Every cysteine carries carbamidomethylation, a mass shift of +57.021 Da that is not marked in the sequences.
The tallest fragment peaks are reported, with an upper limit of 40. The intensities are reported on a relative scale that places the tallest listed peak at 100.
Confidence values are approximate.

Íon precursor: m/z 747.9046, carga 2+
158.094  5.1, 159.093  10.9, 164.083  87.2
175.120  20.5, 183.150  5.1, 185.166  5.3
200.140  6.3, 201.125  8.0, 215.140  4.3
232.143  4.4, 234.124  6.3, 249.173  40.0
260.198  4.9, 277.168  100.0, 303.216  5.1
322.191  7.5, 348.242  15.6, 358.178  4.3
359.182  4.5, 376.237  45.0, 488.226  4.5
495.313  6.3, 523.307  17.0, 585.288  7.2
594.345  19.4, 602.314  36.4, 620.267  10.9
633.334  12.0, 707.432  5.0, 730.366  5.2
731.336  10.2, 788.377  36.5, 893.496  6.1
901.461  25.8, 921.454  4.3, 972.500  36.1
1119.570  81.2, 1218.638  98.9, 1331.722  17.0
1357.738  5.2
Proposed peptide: [+26.0157]-HLVFAIGEPCIGR 90%
PTMs: an acetaldehyde adduct on the N-terminus
Theoretical neutral mass: 1493.7813 Da
Mass error: +8.9 ppm
Explained intensity: 85%
Bond coverage: 9 of 12
Assigned peaks:
158.094: y1-17
164.083: b1
175.120: y1
232.143: y2
249.173: a2
277.168: b2
348.242: a3
376.237: b3
495.313: a4
523.307: b4
585.288: y5-17
594.345: b5
602.314: y5
707.432: b6
788.377: y7
893.496: b8
901.461: y8
972.500: y9
1119.570: y10
1218.638: y11
1331.722: y12

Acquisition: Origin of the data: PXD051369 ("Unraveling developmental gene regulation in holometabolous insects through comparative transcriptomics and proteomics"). Origin (species): Bombyx mori. Sample conditions: material: whole animal; time: egg, freshly laid (white); stage: egg. The protease used was trypsin. The peptide ions were fragmented by HCD; the mass spectrometer was Orbitrap Exploris 480.